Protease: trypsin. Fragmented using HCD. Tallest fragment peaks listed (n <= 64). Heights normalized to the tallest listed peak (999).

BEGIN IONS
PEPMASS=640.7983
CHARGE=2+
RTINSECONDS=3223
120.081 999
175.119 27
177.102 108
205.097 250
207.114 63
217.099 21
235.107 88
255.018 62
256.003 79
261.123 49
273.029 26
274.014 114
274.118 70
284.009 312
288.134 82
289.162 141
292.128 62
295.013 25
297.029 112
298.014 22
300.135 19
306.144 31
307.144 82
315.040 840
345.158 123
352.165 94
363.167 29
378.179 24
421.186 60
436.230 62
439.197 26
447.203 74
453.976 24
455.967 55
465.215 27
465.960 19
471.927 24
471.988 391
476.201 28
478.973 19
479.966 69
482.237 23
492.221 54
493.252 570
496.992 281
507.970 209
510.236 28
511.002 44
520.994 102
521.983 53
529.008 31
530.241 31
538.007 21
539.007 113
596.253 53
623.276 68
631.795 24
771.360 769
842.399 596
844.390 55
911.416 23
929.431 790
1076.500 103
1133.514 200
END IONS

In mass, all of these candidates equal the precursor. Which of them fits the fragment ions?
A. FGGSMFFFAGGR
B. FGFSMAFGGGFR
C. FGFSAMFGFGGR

Answer: C, FGFSAMFGFGGR.

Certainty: 99%
Fragment matches:
120.081,immonium F
175.119,y1
177.102,a2
205.097,b2
207.114,int. FS-CO
217.099,int. FS-H2O
235.107,int. FS
274.118,int. GFS-H2O
288.134,int. FSA-H2O
289.162,y3
292.128,int. GFS
306.144,int. FSA
352.165,b3
363.167,int. GFSA
421.186,b4-H2O
436.230,y4
439.197,b4
465.215,y9²⁺
482.237,a5
492.221,b5-H2O
493.252,y5
510.236,b5
530.241,y10-NH3²⁺
631.795,prec-H2O²⁺
771.360,y7
842.399,y8
911.416,y9-H2O
929.431,y9
1076.500,y10
1133.514,y11